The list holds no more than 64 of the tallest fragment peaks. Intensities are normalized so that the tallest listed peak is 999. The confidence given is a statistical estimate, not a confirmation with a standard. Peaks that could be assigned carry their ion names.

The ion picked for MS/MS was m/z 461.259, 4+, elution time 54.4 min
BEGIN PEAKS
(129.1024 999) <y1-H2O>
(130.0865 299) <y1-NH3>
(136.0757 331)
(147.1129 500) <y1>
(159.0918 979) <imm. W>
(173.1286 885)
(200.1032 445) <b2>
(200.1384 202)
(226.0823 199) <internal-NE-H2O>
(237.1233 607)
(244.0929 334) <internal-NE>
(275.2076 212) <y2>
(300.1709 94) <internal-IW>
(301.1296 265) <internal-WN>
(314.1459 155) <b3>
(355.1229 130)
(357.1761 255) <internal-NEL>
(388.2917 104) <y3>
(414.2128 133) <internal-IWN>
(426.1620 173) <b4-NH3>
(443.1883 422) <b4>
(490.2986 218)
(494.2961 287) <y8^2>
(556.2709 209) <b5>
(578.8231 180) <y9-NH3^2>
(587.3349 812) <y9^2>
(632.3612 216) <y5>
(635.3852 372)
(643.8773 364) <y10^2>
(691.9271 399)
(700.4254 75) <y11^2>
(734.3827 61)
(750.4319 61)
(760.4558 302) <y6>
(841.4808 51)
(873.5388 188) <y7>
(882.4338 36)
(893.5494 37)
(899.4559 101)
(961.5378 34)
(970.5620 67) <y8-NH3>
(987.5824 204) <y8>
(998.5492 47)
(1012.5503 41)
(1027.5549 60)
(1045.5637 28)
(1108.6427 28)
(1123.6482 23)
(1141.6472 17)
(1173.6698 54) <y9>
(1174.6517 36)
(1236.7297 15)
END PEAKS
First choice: AQNELIWNIKDELKK, 99%
Modified residues: none | Elemental formula: C83H136N22O25 | Calculated mass: 1841.0047 Da | Share of listed intensity explained: 69% | Cleavages seen: 12 of 14 | Protein match: Poly [ADP-ribose] polymerase 1 (Parp1, P11103) | Protein positions: 240-254 | Residues whose order the peaks leave open: A1-Q2, D11-E12

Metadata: Species of origin: Mus musculus. Recorded for this sample: material: nuclear extract; extract: GFP-trap immunoprecipitate. Cleavage enzyme: trypsin. Precursors were fragmented using HCD; instrument: Q Exactive HF-X.